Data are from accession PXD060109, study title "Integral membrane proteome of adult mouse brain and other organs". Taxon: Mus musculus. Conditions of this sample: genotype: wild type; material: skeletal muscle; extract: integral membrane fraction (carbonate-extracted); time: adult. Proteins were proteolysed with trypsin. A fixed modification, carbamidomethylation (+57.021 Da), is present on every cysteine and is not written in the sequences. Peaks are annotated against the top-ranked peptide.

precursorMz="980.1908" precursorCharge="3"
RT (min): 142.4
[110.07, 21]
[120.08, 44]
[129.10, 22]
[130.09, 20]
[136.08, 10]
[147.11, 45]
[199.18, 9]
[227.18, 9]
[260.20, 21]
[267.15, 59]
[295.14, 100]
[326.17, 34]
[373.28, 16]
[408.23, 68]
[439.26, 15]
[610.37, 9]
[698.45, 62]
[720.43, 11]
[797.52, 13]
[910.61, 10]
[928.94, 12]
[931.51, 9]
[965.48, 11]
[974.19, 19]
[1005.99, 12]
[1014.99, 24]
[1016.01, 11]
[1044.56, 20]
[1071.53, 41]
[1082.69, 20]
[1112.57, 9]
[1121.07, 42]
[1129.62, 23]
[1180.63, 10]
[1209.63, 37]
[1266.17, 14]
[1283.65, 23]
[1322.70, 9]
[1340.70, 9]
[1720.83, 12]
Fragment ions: -
First choice: no confident match